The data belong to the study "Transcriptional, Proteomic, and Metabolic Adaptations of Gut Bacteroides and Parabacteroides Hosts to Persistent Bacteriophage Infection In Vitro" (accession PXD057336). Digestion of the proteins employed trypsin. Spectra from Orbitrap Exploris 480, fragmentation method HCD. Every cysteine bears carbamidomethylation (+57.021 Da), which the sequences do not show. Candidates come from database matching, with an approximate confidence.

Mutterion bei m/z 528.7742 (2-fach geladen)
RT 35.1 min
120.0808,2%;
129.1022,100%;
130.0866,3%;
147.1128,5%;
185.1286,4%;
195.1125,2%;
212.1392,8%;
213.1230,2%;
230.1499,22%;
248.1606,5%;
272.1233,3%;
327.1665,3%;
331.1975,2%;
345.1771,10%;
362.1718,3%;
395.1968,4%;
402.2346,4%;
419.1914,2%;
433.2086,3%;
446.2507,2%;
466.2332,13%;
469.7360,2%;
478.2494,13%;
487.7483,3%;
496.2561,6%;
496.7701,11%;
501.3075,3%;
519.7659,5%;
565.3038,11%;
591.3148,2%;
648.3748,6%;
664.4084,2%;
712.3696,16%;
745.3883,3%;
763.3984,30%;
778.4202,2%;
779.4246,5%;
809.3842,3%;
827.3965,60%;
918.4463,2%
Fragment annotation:
147.1128  y1
248.1606  y2
395.1968  y3
466.2332  y4
565.3038  y5
712.3696  y6
827.3965  y7
478.2494  y8^2
230.1499  b2
345.1771  b3
591.3148  b5
809.3842  b7
129.1022  y1-H2O
130.0866  y1-NH3
331.1975  y3-CH4SO
402.2346  y4-CH4SO
648.3748  y6-CH4SO
763.3984  y7-CH4SO
446.2507  y8-CH4SO^2
469.7360  y8-NH3^2
212.1392  b2-H2O
213.1230  b2-NH3
327.1665  b3-H2O
745.3883  b7-CH4SO
519.7659  p-H2O^2
362.1718  internal-DFV
433.2086  internal-DFVA
120.0808  immonium F
Sequence: TKDFVAM(ox)TK (99%)
Mods: oxidation on M7; Formula: C46H77N11O15S; Mass error: +1.6 ppm; Matched intensity: 88%; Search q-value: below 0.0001; Order not shown by the fragments: none